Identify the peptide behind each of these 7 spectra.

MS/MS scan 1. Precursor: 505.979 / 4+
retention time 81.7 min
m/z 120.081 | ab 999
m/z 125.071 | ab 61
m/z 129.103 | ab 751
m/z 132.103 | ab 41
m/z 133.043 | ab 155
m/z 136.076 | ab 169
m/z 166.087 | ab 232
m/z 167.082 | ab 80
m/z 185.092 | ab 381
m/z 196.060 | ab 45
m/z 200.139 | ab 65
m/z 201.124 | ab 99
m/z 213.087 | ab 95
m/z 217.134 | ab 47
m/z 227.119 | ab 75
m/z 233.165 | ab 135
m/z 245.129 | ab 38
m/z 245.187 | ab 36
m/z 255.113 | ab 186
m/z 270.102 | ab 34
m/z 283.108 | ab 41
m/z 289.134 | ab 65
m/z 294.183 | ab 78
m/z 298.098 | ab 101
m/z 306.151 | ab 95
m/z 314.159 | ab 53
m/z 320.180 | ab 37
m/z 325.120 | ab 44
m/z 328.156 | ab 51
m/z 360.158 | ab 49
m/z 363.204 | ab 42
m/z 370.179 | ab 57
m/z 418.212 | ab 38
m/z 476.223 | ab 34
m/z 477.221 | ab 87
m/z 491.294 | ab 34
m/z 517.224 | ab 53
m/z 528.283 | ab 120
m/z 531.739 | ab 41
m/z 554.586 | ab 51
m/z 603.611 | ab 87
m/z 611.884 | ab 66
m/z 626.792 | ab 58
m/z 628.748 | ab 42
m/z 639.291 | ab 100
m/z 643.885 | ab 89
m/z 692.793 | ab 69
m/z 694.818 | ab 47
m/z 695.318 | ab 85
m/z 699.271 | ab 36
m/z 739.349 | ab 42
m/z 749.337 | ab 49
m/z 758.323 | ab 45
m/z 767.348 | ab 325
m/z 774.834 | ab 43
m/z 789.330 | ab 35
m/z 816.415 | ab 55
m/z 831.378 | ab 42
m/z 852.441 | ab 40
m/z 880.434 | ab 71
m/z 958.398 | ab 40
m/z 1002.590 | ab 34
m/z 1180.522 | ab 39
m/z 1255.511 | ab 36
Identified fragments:
y1: 166.09
y2: 294.18
y4: 528.28
y6: 816.42
y9: 1180.52
y11++: 694.82
y12++: 774.83
y13++: 831.38
y13+++: 554.59
y14+++: 603.61
y15++++: 477.22
b2: 213.09
b3: 360.16
y5-NH3++: 320.18
a2: 185.09
int KYA: 363.20
Imm-F: 120.08
Imm-C(cam): 133.04
Imm-Y: 136.08
Interpretation: DPFLC(cam)HAC(cam)GFC(cam)KYAKF (0.99)
PTMs: carbamidomethylation on C5, carbamidomethylation on C8 and carbamidomethylation on C11

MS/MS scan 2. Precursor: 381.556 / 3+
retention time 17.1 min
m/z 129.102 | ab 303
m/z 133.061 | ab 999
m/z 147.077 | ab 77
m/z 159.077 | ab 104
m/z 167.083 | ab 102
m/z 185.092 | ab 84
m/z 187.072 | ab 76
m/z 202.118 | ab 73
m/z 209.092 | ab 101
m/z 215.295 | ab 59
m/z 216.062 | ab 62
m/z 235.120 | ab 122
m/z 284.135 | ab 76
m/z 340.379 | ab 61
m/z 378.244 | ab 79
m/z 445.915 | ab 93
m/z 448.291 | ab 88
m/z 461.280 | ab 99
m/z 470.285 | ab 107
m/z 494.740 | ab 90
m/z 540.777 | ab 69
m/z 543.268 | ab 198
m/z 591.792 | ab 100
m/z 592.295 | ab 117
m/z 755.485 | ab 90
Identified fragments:
y1: 133.06
b7: 755.49
b7++: 378.24
b9++: 470.29
y2-NH3: 187.07
b9-H2O++: 461.28
int SA: 159.08
int PS-H2O: 167.08
int PS: 185.09
Interpretation: DKKKLAAPSAN (0.90)
PTMs: none

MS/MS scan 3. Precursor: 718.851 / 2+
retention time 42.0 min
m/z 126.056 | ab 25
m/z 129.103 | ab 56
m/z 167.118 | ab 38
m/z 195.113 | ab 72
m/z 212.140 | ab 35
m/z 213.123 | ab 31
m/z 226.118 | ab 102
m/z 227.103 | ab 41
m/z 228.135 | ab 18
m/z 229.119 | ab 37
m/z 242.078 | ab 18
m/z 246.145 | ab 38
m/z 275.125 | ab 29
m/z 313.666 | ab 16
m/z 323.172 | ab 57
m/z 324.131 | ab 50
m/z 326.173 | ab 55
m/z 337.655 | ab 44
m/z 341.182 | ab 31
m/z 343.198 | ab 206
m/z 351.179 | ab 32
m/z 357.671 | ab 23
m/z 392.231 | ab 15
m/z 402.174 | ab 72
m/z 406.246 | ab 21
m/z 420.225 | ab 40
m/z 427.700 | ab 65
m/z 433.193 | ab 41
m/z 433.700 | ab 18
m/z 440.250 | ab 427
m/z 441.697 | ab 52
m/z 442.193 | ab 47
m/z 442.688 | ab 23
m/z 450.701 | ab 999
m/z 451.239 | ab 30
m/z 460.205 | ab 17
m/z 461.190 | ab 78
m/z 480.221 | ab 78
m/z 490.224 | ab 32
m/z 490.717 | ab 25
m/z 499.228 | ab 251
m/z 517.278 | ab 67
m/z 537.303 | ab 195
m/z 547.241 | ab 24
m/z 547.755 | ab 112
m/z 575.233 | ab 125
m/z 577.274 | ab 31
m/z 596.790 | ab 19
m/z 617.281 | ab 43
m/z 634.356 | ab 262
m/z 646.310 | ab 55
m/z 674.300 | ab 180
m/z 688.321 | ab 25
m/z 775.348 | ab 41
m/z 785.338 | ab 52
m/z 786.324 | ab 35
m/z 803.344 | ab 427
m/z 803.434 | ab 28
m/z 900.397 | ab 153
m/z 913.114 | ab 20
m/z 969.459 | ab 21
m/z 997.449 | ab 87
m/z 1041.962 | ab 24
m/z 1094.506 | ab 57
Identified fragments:
y2: 246.15
y3: 343.20
y4: 440.25
y5: 537.30
y6: 634.36
b3: 324.13
b4: 461.19
b5: 575.23
b6: 674.30
b6++: 337.66
b7: 803.34
b7++: 402.17
b8: 900.40
b8++: 450.70
b9: 997.45
b9++: 499.23
b10: 1094.51
b10++: 547.76
y2-H2O: 228.14
y2-NH3: 229.12
y3-NH3: 326.17
b7-H2O: 785.34
b7-NH3: 786.32
b8-H2O++: 441.70
b8-NH3++: 442.19
b9-H2O++: 490.22
b9-NH3++: 490.72
a4: 433.19
a5: 547.24
a6: 646.31
a7: 775.35
a9: 969.46
int PP-CO: 167.12
int PP: 195.11
int PQ: 226.12
int EP: 227.10
int HH: 275.13
int PPQ: 323.17
int HNV: 351.18
int PPPQ: 420.23
int AHHN: 460.21
int HNVE: 480.22
int PPPPQ: 517.28
Interpretation: DAHHNVEPPPPQV (0.99)
PTMs: none

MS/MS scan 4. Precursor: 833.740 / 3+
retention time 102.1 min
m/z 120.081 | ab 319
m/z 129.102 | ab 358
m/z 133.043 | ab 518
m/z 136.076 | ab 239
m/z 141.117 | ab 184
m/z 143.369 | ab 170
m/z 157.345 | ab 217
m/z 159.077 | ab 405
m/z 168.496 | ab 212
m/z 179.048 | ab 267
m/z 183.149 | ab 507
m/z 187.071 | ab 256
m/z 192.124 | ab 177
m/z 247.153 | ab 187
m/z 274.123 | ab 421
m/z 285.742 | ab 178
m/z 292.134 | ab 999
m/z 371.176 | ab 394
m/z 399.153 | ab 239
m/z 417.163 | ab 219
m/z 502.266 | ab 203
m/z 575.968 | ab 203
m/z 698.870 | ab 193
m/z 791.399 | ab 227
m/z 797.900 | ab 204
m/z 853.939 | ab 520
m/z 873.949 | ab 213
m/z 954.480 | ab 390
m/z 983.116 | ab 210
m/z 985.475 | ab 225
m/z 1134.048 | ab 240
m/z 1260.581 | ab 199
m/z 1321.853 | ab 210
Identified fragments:
y2: 292.13
y4: 502.27
y17++: 985.48
b2: 187.07
b4: 417.16
b16++: 853.94
y2-H2O: 274.12
b4-H2O: 399.15
a2: 159.08
int C(cam)PI: 371.18
Imm-C(cam): 133.04
Interpretation: DATEIAVSPRSLHSELMC(cam)PIC(cam)L (0.90)
PTMs: carbamidomethylation on C18 and carbamidomethylation on C21

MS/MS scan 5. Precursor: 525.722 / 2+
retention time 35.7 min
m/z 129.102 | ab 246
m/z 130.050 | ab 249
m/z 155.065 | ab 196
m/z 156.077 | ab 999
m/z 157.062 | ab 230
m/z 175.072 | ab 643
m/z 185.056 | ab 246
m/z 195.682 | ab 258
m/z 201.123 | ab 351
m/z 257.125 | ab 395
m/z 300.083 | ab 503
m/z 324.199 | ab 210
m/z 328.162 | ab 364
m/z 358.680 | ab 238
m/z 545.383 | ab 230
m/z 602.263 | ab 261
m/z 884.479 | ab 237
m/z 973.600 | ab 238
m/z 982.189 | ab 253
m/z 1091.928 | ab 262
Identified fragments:
y1: 156.08
y2: 257.13
y3: 328.16
y5-H2O: 602.26
b2-H2O: 185.06
b3-H2O: 300.08
a2: 175.07
Interpretation: DSDLEYATH (0.90)
PTMs: none

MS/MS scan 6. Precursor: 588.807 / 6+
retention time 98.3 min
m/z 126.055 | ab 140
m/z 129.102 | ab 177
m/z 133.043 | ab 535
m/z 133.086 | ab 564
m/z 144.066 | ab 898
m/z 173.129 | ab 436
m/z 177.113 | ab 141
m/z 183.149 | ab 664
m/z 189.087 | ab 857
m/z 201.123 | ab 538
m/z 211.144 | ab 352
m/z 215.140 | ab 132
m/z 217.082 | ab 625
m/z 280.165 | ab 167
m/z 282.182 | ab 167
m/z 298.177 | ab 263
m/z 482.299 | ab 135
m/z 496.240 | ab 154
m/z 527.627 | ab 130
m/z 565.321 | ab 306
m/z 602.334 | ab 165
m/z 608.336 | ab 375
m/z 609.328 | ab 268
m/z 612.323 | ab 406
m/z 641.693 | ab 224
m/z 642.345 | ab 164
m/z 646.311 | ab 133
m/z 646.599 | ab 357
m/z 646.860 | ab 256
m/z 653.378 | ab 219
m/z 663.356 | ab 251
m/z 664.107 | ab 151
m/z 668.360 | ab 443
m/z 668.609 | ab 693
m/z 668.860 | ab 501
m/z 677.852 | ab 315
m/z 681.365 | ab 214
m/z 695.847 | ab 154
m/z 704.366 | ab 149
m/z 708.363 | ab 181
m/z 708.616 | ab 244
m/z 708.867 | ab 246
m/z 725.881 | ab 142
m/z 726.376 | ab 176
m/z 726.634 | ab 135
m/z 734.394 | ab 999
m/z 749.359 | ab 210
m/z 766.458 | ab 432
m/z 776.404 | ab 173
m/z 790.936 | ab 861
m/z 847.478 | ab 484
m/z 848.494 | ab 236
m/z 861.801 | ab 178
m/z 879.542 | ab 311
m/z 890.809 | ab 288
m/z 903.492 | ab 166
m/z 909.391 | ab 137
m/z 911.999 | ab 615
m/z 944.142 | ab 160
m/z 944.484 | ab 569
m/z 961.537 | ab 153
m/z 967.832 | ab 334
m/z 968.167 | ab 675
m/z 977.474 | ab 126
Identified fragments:
y5: 612.32
y12++: 677.85
y13++: 734.39
y14++: 790.94
y14+++: 527.63
y15++: 847.48
y15+++: 565.32
y16++: 912.00
y16+++: 608.34
y17++: 961.54
y23+++: 861.80
y24+++: 890.81
y26+++: 967.83
b2: 217.08
y13-NH3++: 725.88
y16-NH3++: 903.49
b5-H2O: 496.24
b6-H2O: 609.33
a2: 189.09
int PLS-H2O: 280.17
int PLS: 298.18
int PLSLA: 482.30
Imm-C(cam): 133.04
y26+++ isotope: 968.17
Interpretation: DTPLSLAC(cam)SGGRYEVVELILSRGANKEHRNVS (0.90)
PTMs: carbamidomethylation on C8

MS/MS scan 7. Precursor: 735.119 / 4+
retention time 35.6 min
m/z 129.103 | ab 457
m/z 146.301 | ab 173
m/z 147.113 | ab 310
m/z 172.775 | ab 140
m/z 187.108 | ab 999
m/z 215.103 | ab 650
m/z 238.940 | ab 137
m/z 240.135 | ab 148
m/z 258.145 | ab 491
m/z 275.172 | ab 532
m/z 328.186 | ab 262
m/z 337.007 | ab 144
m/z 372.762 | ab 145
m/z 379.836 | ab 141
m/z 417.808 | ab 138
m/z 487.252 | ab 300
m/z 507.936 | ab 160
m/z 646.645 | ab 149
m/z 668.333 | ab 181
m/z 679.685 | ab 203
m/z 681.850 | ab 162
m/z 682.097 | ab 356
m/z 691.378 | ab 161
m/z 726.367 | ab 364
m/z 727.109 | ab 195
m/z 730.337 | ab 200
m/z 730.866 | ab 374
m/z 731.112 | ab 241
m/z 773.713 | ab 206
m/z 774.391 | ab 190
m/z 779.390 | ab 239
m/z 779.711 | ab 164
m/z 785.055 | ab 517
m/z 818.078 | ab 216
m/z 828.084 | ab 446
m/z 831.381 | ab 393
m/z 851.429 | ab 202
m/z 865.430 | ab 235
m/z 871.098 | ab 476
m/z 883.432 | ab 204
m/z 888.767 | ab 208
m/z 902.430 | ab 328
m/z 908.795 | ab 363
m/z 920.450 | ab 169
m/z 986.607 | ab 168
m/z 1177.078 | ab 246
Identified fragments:
y1: 147.11
y2: 275.17
y4: 487.25
y6: 730.34
y7: 831.38
y8: 902.43
y15++: 851.43
y21++: 1177.08
y21+++: 785.06
b2: 215.10
b3: 328.19
y1-H2O: 129.10
y2-NH3: 258.15
a2: 187.11
parent-NH3++++: 730.87
parent-NH3++++ isotope: 731.11
Interpretation: DVIEKNAESLHTEKKNAQATENPDQK (0.90)
PTMs: none

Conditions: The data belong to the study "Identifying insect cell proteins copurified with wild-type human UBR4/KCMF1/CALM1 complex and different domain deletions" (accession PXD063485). Sample species: Trichoplusia ni. Recorded for this sample: strain: High Five cells; material: purified recombinant human UBR4/KCMF1/CALM1 complex with copurified insect proteins; extract: HisTrap affinity and size-exclusion purification. Proteolytic enzyme: Asp-N. Instrument: Orbitrap Exploris 480; fragmentation: HCD.